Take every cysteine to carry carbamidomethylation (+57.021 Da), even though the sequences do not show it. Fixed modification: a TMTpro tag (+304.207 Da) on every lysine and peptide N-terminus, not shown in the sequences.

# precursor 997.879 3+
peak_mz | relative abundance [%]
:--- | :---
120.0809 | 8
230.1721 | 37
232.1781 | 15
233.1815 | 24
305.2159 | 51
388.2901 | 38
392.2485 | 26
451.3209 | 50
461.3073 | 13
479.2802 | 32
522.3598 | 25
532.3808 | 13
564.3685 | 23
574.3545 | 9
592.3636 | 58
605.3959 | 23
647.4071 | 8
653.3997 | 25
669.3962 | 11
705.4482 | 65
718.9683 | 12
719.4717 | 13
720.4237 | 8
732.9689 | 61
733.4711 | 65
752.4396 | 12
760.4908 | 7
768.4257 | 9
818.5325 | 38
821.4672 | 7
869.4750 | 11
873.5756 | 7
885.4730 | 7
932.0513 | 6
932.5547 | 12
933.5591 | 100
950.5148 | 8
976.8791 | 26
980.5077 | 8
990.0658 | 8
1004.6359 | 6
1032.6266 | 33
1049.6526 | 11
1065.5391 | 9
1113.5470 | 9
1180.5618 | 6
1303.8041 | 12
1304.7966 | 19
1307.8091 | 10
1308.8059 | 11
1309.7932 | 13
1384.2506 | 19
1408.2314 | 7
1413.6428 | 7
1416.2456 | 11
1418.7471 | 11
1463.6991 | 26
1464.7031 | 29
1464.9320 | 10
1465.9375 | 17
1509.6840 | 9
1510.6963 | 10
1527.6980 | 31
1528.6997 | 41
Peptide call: SSILLDVKPWDDETDM[Oxidation]AK 0.55 or SSILLDVKPW[Oxidation]DDETDMAK 0.40 or SSILLDVKP[Oxidation]WDDETDMAK 0.05
The peaks do not settle the modification site.
Organism: Homo sapiens | Observed mass: 2990.615 Da
Identified fragments (best match): 451.3209 [y1], 522.3598 [y2], 669.3962 [y3], 885.4730 [y5], 1527.6980 [y10], 980.5077 [y11++], 392.2485 [b1], 479.2802 [b2], 592.3636 [b3], 705.4482 [b4], 818.5325 [b5], 933.5591 [b6], 1032.6266 [b7], 1464.9320 [b8], 732.9689 [b8++], 932.0513 [b11++], 605.3959 [y3-CH4SO], 720.4237 [y4-CH4SO], 821.4672 [y5-CH4SO], 950.5148 [y6-CH4SO], 1065.5391 [y7-CH4SO], 1180.5618 [y8-CH4SO], 1463.6991 [y10-CH4SO], 1509.6840 [y10-H2O], 574.3545 [b3-H2O], 564.3685 [a3], 1004.6359 [a7], 532.3808 [internal VK], 647.4071 [internal DVK], 760.4908 [internal LDVK], 305.2159 [cleaved tag], 733.4711 [b8++ iso1], 932.5547 [b11++ iso1], 1464.7031 [y10-CH4SO iso1], 1465.9375 [b8 iso1], 1510.6963 [y10-H2O iso1], 1528.6997 [y10 iso1]

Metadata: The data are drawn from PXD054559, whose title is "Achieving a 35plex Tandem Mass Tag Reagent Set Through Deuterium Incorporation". The sample comes from Homo sapiens. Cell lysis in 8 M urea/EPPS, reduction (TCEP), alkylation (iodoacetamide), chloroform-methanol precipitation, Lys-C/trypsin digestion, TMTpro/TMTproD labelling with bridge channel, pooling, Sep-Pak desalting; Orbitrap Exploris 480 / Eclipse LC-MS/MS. Sample details: material: cells. The peptides come from proteins digested with trypsin. Acquired with HCD fragmentation.